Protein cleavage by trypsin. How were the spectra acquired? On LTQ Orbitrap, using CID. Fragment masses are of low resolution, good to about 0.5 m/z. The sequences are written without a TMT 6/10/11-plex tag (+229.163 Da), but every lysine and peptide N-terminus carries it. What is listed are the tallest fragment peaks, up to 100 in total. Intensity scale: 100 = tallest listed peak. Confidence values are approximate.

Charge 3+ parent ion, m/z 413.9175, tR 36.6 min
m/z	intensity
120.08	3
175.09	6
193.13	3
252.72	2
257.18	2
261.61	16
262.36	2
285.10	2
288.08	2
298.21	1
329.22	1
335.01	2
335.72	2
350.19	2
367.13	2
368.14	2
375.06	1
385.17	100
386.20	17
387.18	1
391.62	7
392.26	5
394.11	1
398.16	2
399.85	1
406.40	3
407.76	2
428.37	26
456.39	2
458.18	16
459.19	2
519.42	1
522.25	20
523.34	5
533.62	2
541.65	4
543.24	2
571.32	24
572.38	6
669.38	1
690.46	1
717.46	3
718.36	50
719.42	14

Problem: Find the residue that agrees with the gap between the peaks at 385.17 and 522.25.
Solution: A difference of 137.08 is observed; it matches histidine (H), residue mass 137.06.

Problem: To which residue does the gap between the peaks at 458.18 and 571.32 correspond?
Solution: The gap amounts to 113.14; the matching residue is leucine or isoleucine (L/I) at residue mass 113.08.

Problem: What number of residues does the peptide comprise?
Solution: 8 residues.

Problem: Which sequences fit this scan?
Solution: VEIFHPLR (firm)

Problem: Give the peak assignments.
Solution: 385.17 y3 | 718.36 b4 | 428.37 b5++ | 571.32 b3 | 522.25 y4 | 386.20 y3 iso1 | 458.18 b2 | 261.61 y4++ | 719.42 b4 iso1 | 391.62 y6++ | 175.09 y1 | 572.38 b3 iso1 | 523.34 y4 iso1 | 193.13 y3++ | 120.08 imm(F) | 335.01 y5++ | 367.13 y3-H2O | 459.19 b2 iso1 | 288.08 y2

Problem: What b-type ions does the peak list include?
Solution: b2, b3, b4 and b5.

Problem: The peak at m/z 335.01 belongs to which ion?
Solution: That peak, m/z 335.01, is y5++: the last 5 residues (FHPLR), charge 2+.

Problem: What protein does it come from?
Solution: Mitochondrial fission regulator 2 (MTFR2, Q6P444), residues 105 to 112.

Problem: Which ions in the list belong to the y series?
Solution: y1, y2, y3, y4, y5 and y6.